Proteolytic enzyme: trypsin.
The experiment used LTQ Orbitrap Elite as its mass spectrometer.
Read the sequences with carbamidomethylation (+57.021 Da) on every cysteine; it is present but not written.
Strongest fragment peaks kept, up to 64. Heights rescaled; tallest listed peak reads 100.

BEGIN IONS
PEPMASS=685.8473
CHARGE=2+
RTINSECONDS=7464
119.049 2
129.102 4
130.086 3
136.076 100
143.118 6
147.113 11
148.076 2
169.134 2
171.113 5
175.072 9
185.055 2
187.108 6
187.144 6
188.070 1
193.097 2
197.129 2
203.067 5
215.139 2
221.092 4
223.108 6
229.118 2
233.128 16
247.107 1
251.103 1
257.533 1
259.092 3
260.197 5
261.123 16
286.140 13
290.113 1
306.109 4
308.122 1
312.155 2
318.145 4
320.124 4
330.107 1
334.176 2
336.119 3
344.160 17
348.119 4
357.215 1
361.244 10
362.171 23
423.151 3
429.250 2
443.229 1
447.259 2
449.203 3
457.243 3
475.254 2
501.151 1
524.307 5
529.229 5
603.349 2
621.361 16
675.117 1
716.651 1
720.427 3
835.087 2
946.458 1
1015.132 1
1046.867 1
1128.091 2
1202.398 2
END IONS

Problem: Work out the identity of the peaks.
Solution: {"y1 +K": 147.113, "y2 +I": 260.197, "y3 +T": 361.244, "y4 +Y": 524.307, "y5 +P": 621.361, "y6 +V": 720.427, "b2 +DS": 203.067, "b4 +YG": 423.151, "y1-H2O": 129.102, "y1-NH3": 130.086, "y5-H2O": 603.349, "b2-H2O": 185.055, "b3-H2O": 348.119, "a2": 175.072, "GI-CO internal": 143.118, "VP-CO internal": 169.134, "GI internal": 171.113, "TI-CO internal": 187.144, "YG-CO internal": 193.097, "VP internal": 197.129, "TI internal": 215.139, "YG internal": 221.092, "SY-CO internal": 223.108, "ID internal": 229.118, "PY-CO internal": 233.128, "SY internal": 251.103, "PY internal": 261.123, "GID internal": 286.140, "SYG-H2O internal": 290.113, "SYG internal": 308.122, "DVP internal": 312.155, "YGI internal": 334.176, "PYT-H2O internal": 344.160, "PYT internal": 362.171, "YGID internal": 449.203, "PYTI internal": 475.254, "immonium Y": 136.076}

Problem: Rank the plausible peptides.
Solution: {"DSYGIDVPYTIK": "99%"}